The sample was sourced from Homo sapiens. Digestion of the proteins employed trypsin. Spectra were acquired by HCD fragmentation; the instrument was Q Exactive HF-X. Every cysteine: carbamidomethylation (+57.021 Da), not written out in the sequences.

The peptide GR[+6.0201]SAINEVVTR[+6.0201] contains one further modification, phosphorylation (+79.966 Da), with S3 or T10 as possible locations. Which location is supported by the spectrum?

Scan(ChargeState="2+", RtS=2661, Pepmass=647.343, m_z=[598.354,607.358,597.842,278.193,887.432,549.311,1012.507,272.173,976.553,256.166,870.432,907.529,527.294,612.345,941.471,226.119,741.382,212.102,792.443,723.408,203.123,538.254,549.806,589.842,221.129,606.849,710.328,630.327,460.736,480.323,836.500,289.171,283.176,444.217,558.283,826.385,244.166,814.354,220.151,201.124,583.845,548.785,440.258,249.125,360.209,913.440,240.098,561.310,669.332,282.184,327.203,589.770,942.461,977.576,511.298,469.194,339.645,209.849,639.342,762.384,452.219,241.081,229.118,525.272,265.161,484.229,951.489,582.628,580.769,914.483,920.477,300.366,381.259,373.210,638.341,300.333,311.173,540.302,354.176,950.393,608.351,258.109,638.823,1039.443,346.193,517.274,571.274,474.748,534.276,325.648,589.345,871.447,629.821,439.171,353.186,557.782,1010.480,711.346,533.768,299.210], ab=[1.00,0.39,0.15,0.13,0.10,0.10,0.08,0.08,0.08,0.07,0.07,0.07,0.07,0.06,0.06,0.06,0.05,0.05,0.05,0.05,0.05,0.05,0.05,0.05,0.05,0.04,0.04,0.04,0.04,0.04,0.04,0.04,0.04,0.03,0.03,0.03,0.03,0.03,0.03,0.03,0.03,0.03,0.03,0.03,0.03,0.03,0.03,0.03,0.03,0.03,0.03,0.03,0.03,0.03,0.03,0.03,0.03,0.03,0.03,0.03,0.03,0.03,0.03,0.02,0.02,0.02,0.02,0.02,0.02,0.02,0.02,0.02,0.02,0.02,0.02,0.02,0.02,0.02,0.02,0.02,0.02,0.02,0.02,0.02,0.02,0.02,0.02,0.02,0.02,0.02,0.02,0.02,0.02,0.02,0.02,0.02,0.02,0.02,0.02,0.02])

S3 bears the modification, and the peptide is GR[+6.0201]S[+79.9663]AINEVVTR[+6.0201]. The ion evidence from y6+ at 723.408, y8+ at 907.529 and b9+ at 1012.507 matches a modified S3 and not a modification on T10.

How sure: 0.99
Peak annotations:
y2+ 282.184
y3+ 381.259
y4+ 480.323
y6+ 723.408
y7+ 836.500
y8+ 907.529
b2+ 220.151
b5+ 571.274
b7+ 814.354
b8+ 913.440
b9+ 1012.507
y2-NH3+ 265.161
y9-H3PO4+ 976.553
b2-NH3+ 203.123
b3-H3PO4+ 289.171
b4-H3PO4+ 360.209
p-H3PO4++ 598.354
p-H2O++ 638.341
p-NH3++ 638.823